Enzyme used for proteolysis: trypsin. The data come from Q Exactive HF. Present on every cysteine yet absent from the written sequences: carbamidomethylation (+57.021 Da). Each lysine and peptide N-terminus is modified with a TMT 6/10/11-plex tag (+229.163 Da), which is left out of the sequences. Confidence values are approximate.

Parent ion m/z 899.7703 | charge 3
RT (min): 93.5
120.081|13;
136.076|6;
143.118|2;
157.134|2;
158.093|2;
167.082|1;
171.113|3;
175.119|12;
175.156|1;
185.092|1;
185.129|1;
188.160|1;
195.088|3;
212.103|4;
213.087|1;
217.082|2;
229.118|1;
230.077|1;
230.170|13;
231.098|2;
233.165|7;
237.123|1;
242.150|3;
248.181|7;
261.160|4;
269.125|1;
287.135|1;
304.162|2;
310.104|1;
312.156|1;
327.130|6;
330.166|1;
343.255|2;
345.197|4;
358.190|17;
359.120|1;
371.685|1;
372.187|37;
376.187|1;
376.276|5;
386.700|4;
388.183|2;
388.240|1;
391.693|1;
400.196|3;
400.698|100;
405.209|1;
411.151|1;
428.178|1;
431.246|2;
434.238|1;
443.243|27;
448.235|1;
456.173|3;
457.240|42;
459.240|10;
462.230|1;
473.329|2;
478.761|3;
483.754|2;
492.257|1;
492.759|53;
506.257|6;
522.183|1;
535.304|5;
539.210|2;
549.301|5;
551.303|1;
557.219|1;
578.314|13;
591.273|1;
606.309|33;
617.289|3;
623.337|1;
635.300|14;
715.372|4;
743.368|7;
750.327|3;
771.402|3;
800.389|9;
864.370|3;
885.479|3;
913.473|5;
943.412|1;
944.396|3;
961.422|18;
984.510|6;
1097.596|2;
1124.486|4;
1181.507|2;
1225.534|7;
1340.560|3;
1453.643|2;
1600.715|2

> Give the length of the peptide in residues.
Residue count: 21.

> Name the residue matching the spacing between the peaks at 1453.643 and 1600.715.
A difference of 147.072 is observed; it matches phenylalanine (F), residue mass 147.068.

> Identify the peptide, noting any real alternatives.
DNFHGLAIFLDTYPNDETTER 0.99

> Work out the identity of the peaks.
175.119 y1 | 304.162 y2 | 405.209 y3 | 506.257 y4 | 635.300 y5 | 750.327 y6 | 864.370 y7 | 961.422 y8 | 1124.486 y9 | 1225.534 y10 | 1340.560 y11 | 1453.643 y12 | 1600.715 y13 | 345.197 b1 | 459.240 b2 | 606.309 b3 | 743.368 b4 | 372.187 b4^2 | 800.389 b5 | 400.698 b5^2 | 913.473 b6 | 457.240 b6^2 | 984.510 b7 | 492.759 b7^2 | 1097.596 b8 | 549.301 b8^2 | 158.093 y1-NH3 | 287.135 y2-NH3 | 388.183 y3-NH3 | 617.289 y5-H2O | 943.412 y8-H2O | 944.396 y8-NH3 | 391.693 b5-H2O^2 | 448.235 b6-H2O^2 | 483.754 b7-H2O^2 | 431.246 a2 | 578.314 a3 | 715.372 a4 | 885.479 a6 | 143.118 internal-GL-CO | 157.134 internal-LA-CO | 171.113 internal-GL | 185.129 internal-LA | 195.088 internal-HG | 212.103 internal-PN | 213.087 internal-ET-H2O | 217.082 internal-DT | 229.118 internal-LD | 230.077 internal-ND | 231.098 internal-ET | 233.165 internal-IF-CO | 242.150 internal-GLA | 261.160 internal-IF | 312.156 internal-LDT-H2O | 327.130 internal-PND | 330.166 internal-LDT | 359.120 internal-NDE | 376.187 internal-FLD | 456.173 internal-PNDE | 557.219 internal-PNDET | 120.081 immonium F | 136.076 immonium Y | 230.170 cleaved tag